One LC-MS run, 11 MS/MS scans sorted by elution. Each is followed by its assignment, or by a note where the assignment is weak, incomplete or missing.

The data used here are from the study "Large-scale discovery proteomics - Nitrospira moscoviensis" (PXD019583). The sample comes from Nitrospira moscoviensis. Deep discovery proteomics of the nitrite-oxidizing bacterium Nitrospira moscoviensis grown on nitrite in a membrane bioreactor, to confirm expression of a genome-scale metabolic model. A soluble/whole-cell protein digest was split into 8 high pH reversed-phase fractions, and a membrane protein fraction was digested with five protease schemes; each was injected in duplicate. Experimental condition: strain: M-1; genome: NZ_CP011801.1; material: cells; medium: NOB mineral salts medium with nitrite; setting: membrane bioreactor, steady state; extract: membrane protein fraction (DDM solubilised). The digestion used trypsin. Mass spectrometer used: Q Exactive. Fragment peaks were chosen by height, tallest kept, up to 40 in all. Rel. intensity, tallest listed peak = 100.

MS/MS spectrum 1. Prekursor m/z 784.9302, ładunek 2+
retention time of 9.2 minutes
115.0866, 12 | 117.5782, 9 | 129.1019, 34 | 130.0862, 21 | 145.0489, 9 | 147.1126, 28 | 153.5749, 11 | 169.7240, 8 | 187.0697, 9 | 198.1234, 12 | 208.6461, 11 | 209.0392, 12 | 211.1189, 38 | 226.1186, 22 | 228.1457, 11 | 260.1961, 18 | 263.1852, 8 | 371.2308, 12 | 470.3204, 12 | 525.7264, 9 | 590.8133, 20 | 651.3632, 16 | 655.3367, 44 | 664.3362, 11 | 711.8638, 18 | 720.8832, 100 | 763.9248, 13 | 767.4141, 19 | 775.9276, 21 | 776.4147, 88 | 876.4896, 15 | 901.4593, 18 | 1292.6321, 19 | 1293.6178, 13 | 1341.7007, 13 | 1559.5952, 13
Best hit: ARIGRNPQTGEEIK
Confidence: 90%
Next best: -
Bond coverage: 5 of 13
Fragment annotation:
y1-H2O	129.1019
y1-NH3	130.0862
y1	147.1126
int(GE)	187.0697
int(PQ-CO)	198.1234
b2-NH3	211.1189
int(PQ)	226.1186
b2	228.1457
y2	260.1961
y3-H2O	371.2308
b11++	590.8133
b6-NH3	651.3632
b12++	655.3367
b13++	711.8638
p-H2O++	775.9276
p-NH3++	776.4147
b8-NH3	876.4896
y8	901.4593
b12-NH3	1292.6321
y12	1341.7007

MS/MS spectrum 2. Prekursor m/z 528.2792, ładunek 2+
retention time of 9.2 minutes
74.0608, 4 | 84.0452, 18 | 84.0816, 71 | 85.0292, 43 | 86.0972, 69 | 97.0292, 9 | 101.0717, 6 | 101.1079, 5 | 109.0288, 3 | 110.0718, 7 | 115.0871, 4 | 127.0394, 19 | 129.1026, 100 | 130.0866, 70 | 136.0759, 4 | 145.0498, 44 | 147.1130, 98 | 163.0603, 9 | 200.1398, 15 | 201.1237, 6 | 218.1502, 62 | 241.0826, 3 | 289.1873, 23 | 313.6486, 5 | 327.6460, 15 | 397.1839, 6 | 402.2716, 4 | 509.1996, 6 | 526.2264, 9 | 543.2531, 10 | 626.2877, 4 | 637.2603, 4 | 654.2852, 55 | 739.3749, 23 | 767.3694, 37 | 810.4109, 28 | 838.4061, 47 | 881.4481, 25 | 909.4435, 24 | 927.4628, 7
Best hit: [Gln->pyro-Glu]-QEREQLAAK
Confidence: 99%
Next best: -
Bond coverage: 7 of 8
Fragment annotation:
a1	84.0452
imm. K-NH3	84.0816
imm. L/I	86.0972
imm. Q	101.0717
imm. K	101.1079
y1-H2O	129.1026
y1-NH3	130.0866
y1	147.1130
y2-H2O	200.1398
y2-NH3	201.1237
y2	218.1502
b2	241.0826
y3	289.1873
b5++	327.6460
b3	397.1839
y4	402.2716
b4-NH3	509.1996
b4	526.2264
int(EREQ)	543.2531
a5	626.2877
b5-NH3	637.2603
b5	654.2852
a6	739.3749
b6	767.3694
a7	810.4109
b7	838.4061
a8	881.4481
b8	909.4435

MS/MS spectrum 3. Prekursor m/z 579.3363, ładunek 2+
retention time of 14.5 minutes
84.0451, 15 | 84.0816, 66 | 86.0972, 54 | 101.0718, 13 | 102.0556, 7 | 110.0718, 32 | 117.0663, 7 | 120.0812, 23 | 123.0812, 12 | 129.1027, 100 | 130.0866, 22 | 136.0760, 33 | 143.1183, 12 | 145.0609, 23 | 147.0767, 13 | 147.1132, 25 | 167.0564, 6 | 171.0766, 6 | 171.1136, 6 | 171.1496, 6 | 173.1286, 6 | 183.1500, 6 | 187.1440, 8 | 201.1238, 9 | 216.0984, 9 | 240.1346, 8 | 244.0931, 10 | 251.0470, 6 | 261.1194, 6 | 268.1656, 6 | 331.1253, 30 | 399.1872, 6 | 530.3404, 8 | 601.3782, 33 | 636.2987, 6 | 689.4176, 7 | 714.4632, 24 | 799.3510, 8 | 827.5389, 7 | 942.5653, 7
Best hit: SGADLLAQRVK
Confidence: 99%
Next best: -
Bond coverage: 7 of 10
Fragment annotation:
imm. Q-NH3	84.0451
imm. K-NH3	84.0816
imm. L/I	86.0972
imm. Q	101.0718
a2	117.0663
y1-H2O	129.1027
y1-NH3	130.0866
b2	145.0609
y1	147.1132
b3	216.0984
int(GAD)	244.0931
b4	331.1253
y4	530.3404
y5	601.3782
y6	714.4632
y7	827.5389
y8	942.5653

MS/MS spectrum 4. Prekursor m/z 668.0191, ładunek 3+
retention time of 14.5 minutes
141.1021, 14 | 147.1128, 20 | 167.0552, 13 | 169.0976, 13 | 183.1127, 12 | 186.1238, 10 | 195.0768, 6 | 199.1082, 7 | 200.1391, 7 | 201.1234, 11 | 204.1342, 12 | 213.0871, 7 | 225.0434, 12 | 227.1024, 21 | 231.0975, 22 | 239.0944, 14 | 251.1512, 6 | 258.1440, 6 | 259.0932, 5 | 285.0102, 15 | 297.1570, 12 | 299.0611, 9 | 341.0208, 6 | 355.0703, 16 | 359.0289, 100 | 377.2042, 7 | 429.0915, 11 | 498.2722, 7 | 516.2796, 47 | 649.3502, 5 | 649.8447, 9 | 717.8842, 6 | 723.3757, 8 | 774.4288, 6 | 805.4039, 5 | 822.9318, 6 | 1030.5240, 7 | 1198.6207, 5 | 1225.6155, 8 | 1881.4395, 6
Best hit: LDPEIHHGLRASAEVTEK
Confidence: 90%
Next best: -
Bond coverage: 5 of 17
Fragment annotation:
y1	147.1128
a2	201.1234
y2-H2O	258.1440
y3	377.2042
y12++	649.3502
y13++	717.8842
y14++	774.4288

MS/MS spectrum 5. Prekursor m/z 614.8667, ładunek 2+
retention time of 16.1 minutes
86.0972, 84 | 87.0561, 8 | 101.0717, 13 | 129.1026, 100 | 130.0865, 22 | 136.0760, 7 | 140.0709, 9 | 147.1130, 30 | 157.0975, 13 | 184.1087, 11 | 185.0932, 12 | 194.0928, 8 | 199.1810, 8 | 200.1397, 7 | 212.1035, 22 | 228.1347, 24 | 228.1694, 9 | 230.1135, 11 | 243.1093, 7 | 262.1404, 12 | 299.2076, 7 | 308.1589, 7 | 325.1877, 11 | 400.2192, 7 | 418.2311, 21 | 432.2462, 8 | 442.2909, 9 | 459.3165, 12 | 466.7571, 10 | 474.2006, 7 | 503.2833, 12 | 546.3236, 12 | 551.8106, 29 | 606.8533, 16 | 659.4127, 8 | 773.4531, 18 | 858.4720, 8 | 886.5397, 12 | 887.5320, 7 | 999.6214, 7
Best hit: QTIINIKGVDK
Confidence: 99%
Next best: -
Bond coverage: 8 of 10
Fragment annotation:
imm. L/I	86.0972
imm. N	87.0561
a1	101.0717
y1-H2O	129.1026
y1-NH3	130.0865
y1	147.1130
int(GV)	157.0975
int(IN-CO)	200.1397
b2-H2O	212.1035
int(IN)	228.1347
b2	230.1135
y2	262.1404
int(IKG)	299.2076
b3-H2O	325.1877
y4-H2O	400.2192
y4	418.2311
y5	546.3236
y6	659.4127
y7	773.4531
y8	886.5397
y9	999.6214

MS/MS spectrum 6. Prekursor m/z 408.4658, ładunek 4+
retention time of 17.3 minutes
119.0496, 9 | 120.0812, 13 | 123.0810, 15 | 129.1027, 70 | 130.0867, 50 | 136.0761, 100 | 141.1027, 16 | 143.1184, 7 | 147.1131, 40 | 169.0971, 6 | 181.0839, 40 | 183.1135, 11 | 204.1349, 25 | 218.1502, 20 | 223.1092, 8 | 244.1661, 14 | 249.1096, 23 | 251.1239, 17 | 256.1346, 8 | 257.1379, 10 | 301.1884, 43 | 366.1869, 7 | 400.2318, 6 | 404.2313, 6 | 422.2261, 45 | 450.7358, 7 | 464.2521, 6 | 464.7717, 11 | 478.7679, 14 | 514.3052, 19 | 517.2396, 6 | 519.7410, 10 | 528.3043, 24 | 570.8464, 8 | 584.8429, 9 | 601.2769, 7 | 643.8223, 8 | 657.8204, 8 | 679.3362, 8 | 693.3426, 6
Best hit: VDRSASYMARYIAK
Confidence: 60%
Next best: -
Fragment annotation:
y1-H2O	129.1027
y1-NH3	130.0867
imm. Y	136.0761
y1	147.1131
y2	218.1502
b5-H2O++	256.1346

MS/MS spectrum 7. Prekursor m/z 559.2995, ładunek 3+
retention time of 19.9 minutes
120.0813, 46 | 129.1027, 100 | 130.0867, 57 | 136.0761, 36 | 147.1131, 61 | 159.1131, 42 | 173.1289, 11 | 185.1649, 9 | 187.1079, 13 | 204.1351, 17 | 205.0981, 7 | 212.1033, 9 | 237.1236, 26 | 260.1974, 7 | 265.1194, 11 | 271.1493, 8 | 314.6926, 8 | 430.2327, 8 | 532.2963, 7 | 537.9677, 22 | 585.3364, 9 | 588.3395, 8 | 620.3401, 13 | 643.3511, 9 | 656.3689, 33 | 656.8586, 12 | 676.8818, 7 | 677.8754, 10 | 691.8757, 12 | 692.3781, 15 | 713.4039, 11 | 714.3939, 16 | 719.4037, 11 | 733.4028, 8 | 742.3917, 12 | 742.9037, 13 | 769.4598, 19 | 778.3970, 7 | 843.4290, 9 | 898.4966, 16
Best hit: SVIREALEAGREAM[Oxidation]K
Confidence: 99%
Next best: -
Bond coverage: 7 of 14
Fragment annotation:
y1-H2O	129.1027
y1-NH3	130.0867
y1	147.1131
a2	159.1131
b2	187.1079
y4-CH4SO	430.2327
p-CH4SO+++	537.9677
b5	585.3364
y6-CH4SO	643.3511
b6	656.3689
b13++	691.8757
b13++ isotope	692.3781
y7-CH4SO	714.3939
b7	769.4598
y7	778.3970
y8-CH4SO	843.4290
b8	898.4966

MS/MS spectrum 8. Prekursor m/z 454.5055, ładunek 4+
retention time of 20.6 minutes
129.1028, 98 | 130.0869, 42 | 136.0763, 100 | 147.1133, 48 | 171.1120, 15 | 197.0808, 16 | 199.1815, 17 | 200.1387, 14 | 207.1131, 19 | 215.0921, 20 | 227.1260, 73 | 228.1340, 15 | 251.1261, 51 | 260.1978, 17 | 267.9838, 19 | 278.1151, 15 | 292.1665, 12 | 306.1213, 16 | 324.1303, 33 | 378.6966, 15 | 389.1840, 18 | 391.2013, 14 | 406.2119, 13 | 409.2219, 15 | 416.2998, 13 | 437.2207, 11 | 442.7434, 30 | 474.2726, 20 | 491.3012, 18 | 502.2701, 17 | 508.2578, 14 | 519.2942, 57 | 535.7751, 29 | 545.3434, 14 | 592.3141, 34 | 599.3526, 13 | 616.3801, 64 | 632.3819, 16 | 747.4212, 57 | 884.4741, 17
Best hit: KYNLLIGEHMAERIK
Confidence: 99%
Next best: -
Bond coverage: 12 of 14
Fragment annotation:
y1-H2O	129.1028
y1-NH3	130.0869
imm. Y	136.0763
y1	147.1133
int(IG)	171.1120
y3-NH3++	200.1387
int(NL)	228.1340
y2	260.1978
int(YN)	278.1151
b2	292.1665
int(GEH-H2O)	306.1213
int(GEH)	324.1303
b3-NH3	389.1840
int(YNL)	391.2013
b3	406.2119
y3	416.2998
y7++	442.7434
a4	491.3012
b4-NH3	502.2701
b4	519.2942
y9++	535.7751
y4	545.3434
y10++	592.3141
y5-NH3	599.3526
y5	616.3801
b5	632.3819
y6	747.4212
y7	884.4741

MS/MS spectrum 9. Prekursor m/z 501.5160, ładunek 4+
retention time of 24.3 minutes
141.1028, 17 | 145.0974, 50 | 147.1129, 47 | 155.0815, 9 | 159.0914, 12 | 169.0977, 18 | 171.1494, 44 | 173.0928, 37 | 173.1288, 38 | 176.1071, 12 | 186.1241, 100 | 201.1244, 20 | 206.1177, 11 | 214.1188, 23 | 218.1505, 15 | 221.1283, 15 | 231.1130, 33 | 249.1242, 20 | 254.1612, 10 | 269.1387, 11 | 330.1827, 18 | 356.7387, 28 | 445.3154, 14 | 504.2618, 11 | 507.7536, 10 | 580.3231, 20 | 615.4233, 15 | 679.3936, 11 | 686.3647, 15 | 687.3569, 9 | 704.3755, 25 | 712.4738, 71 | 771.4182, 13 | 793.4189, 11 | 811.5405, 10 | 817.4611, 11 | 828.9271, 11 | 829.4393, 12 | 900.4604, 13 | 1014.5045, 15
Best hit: ATPRYSLSLNEFRSYAK
Confidence: 90%
Next best: -
Bond coverage: 6 of 16
Fragment annotation:
a2	145.0974
y1	147.1129
b2-H2O	155.0815
b2	173.0928
y2-NH3	201.1244
y2	218.1505
int(PRYS)	504.2618
y8++	507.7536
int(PRYSLS)	704.3755
y6	771.4182
y7	900.4604
y8	1014.5045

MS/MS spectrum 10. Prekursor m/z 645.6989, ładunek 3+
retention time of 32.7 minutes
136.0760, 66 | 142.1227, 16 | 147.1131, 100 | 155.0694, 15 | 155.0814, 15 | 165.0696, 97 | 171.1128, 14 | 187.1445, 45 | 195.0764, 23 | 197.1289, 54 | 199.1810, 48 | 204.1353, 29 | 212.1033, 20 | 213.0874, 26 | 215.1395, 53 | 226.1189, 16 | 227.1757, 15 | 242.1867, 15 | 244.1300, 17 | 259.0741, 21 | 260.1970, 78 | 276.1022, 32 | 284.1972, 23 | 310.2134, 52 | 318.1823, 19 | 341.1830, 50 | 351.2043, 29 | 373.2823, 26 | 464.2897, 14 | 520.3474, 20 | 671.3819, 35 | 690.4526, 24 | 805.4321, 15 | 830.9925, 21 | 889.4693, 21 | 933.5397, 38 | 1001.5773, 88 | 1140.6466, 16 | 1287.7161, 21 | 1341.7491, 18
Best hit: M[Oxidation]QSLSRGLLGGEGLFILK
Confidence: 90%
Next best: -
Bond coverage: 7 of 17
Fragment annotation:
y1	147.1131
y3++	187.1445
b2-CH4SO	212.1033
y2-H2O	242.1867
b2-NH3	259.0741
y2	260.1970
b2	276.1022
int(GLL)	284.1972
int(GLF)	318.1823
y3	373.2823
y4	520.3474
y6	690.4526
y9	933.5397

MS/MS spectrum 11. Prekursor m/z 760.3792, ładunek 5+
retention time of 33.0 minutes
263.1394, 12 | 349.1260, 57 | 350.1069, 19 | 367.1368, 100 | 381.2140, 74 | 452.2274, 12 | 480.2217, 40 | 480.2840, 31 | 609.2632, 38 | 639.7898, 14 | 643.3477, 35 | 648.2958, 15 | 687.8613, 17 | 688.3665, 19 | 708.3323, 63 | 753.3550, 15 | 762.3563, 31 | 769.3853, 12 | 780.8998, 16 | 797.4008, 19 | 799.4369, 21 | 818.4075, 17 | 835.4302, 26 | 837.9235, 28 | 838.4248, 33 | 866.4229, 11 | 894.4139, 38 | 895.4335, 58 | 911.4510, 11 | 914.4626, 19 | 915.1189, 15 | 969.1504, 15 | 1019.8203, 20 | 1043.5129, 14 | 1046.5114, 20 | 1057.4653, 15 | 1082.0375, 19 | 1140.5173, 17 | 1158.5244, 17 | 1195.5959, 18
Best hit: NDHIEVWYTHLNLASSKDNWYRGAQGVYVFSK
Confidence: 99%
Next best: -
Bond coverage: 20 of 31
Fragment annotation:
int(VY)	263.1394
b3-H2O	349.1260
b3-NH3	350.1069
b3	367.1368
y3	381.2140
a4	452.2274
b4	480.2217
y4	480.2840
b5	609.2632
b10-NH3++	639.7898
y5	643.3477
b10++	648.2958
y12++	687.8613
y12++ isotope	688.3665
b6	708.3323
b12-NH3++	753.3550
y13++	780.8998
y21+++	797.4008
y7	799.4369
b13++	818.4075
y14++	837.9235
y14++ isotope	838.4248
a7	866.4229
b7	894.4139
y15++	895.4335
y24+++	914.4626
b22+++	915.1189
y18++	1046.5114
b8	1057.4653
y19++	1082.0375
b9-H2O	1140.5173
b9	1158.5244
y21++	1195.5959